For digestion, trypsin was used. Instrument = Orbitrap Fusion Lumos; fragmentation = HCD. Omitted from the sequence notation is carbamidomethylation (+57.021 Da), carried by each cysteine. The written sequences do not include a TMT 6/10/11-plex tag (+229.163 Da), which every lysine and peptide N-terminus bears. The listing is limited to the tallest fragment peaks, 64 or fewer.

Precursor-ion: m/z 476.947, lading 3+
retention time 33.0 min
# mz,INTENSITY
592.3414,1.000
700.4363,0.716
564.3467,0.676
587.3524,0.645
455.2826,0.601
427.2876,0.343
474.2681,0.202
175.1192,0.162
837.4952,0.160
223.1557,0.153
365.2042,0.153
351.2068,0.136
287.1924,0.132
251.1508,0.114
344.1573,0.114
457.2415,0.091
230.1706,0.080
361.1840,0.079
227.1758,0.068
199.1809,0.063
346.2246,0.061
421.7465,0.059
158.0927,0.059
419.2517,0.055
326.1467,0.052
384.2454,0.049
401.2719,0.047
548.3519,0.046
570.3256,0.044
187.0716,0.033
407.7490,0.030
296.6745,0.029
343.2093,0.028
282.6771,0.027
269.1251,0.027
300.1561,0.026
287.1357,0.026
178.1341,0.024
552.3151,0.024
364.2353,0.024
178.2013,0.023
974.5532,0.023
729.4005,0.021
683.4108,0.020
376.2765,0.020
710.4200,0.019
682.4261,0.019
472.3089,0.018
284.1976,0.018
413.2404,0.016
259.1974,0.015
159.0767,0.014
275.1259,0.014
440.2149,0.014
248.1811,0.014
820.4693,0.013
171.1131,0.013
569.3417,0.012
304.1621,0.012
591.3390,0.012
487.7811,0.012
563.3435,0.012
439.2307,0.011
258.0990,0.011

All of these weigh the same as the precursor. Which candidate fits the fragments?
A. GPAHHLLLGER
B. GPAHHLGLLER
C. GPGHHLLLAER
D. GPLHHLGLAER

A (GPAHHLLLGER). b and y ions that find a matching peak: 19 for A, 17 for B, 5 for C and 5 for D.

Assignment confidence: secure
Fragment matches:
158.0927	y1-NH3
159.0767	internal-GE-CO
171.1131	internal-LG
175.1192	y1
187.0716	internal-GE
199.1809	internal-LL-CO
223.1557	internal-HL-CO
227.1758	internal-LL
230.1706	cleaved tag
251.1508	internal-HL
259.1974	a1
275.1259	internal-HH
284.1976	internal-LLG
287.1357	y2-NH3
287.1924	b1
296.6745	b4²⁺
300.1561	internal-LGE
304.1621	y2
344.1573	y3-NH3
361.1840	y3
364.2353	internal-HLL
365.2042	b5²⁺
384.2454	b2
413.2404	internal-LLGE
419.2517	y7²⁺
421.7465	b6²⁺
427.2876	a3
455.2826	b3
457.2415	y4-NH3
474.2681	y4
487.7811	y8²⁺
563.3435	b9²⁺
564.3467	a4
569.3417	y5-H2O
570.3256	y5-NH3
587.3524	y5
592.3414	b4
682.4261	y6-H2O
683.4108	y6-NH3
700.4363	y6
729.4005	b5
820.4693	y7-NH3
837.4952	y7
974.5532	y8